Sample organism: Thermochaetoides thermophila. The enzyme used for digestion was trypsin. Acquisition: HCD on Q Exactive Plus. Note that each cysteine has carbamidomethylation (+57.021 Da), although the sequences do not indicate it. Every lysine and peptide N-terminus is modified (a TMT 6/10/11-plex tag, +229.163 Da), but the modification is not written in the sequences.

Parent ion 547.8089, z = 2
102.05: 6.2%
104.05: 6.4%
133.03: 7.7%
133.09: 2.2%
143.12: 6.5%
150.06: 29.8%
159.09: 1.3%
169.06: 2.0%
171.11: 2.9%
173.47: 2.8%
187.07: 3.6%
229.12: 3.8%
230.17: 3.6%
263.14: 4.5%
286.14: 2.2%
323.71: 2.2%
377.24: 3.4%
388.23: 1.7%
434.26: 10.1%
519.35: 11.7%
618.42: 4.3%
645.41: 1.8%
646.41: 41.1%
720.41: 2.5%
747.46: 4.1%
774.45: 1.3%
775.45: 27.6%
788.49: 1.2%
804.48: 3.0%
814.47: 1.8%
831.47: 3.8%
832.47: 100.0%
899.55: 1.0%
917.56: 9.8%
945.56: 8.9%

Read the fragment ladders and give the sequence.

The precursor, m/z 547.8089 with charge state 2+, has neutral mass 1093.603 Da.

b ladder (N-terminus first), start = proton (1.007):
b1 377.24: +376.23 = F with the terminal +229.16
b2 434.26: +57.02 = G
b4 646.41: +212.15 = a gap consistent with L/I + V
b5 775.45: +129.04 = E
b6 832.47: +57.02 = G
b7 945.56: +113.09 = L/I
Between the last b ion and the whole peptide (MH+ - H2O): 131.04 = M

Reading, N- to C-terminus: FG[gap 212.15]EGLM (unresolved stretches are given as masses). Each L may be isoleucine.

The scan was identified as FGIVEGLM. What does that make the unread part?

The gap of 212.15 is IV, calculated 212.152.
Total: 1093.604 Da calculated, 1093.603 Da from the precursor.

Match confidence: 99%
Identified fragments: [(102.05, "E immonium"), (104.05, "M immonium"), (143.12, "internal-GI-CO"), (150.06, "y1"), (169.06, "internal-EG-H2O"), (171.11, "internal-GI"), (187.07, "internal-EG"), (229.12, "internal-VE"), (230.17, "tag ion"), (263.14, "y2"), (286.14, "internal-VEG"), (377.24, "b1"), (434.26, "b2"), (519.35, "a3"), (618.42, "a4"), (646.41, "b4"), (747.46, "a5"), (775.45, "b5"), (804.48, "a6"), (814.47, "b6-H2O"), (832.47, "b6"), (917.56, "a7"), (945.56, "b7")]